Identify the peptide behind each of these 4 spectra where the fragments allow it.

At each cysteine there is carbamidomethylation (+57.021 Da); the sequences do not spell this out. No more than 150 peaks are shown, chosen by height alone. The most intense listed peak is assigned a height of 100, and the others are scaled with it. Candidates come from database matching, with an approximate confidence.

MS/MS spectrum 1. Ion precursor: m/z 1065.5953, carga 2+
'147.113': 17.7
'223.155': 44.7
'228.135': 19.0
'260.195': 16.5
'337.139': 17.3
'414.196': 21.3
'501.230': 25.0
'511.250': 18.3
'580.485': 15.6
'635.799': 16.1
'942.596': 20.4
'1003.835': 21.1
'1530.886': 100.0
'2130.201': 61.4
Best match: ADINSVLQAFEGVDKIAVIK
Confidence: 90%
Mods: none; Formula: C96H160N24O30; Explained intensity: 53%
Peak labels: 147.113 y1, 260.195 y2, 942.596 y9, 1530.886 y14, 414.196 b4, 501.230 b5, 228.135 internal IN

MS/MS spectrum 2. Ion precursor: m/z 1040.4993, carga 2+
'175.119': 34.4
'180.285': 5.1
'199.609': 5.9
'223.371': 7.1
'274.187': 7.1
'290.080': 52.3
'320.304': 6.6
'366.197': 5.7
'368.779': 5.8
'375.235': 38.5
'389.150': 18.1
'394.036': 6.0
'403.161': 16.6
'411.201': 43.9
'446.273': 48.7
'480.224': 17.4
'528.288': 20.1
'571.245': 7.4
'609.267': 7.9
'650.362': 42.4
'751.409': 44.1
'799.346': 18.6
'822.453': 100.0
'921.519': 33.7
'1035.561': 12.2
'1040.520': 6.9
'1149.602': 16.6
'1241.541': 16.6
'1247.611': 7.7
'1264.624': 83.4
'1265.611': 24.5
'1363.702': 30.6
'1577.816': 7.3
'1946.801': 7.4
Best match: QWICEVDNNVATGFATVR
Confidence: 99%
Mods: only the fixed ones; Formula: C90H138N26O29S; Explained intensity: 80%
Peak labels: 175.119 y1, 274.187 y2, 375.235 y3, 446.273 y4, 650.362 y6, 751.409 y7, 822.453 y8, 921.519 y9, 1035.561 y10, 1149.602 y11, 1264.624 y12, 1363.702 y13, 1247.611 y12-NH3, 411.201 b3-NH3, 799.346 b6-NH3, 1241.541 b10-NH3, 290.080 internal CE, 389.150 internal CEV

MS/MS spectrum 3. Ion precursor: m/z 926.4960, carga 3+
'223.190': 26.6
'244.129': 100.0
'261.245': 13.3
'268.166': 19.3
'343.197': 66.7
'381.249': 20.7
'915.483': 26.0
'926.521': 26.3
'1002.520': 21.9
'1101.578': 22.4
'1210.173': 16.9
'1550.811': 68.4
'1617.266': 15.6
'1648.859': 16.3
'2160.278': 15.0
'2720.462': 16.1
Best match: SGVVVDFAQLIVGDYIVSPDTAVERK
Confidence: 60%
Peak labels: 915.483 y8, 1002.520 y9, 1101.578 y10, 1648.859 y15, 244.129 b3, 343.197 b4

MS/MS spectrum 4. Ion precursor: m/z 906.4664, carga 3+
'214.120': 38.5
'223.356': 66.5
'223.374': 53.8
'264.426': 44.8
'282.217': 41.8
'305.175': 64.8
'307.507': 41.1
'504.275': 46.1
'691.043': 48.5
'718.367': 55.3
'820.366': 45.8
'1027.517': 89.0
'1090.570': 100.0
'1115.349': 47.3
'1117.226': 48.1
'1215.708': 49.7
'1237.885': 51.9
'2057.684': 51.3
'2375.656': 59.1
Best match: LAVIDCQVAGIAGDMLTSALVDAGASAK
Confidence: 60%
Peak labels: 504.275 y6, 718.367 y8, 1090.570 y12, 1027.517 b10

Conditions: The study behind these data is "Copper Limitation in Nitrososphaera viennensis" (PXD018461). The sample material stems from Nitrososphaera viennensis EN76. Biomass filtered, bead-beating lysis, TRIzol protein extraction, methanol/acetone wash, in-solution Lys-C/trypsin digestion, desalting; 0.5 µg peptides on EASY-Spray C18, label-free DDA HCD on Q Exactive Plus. Peptides were produced with trypsin as the protease. Mass spectrometer used: Q Exactive Plus. The peak lists were processed by MaxQuant, which moves fragments of known charge to their 1+ m/z.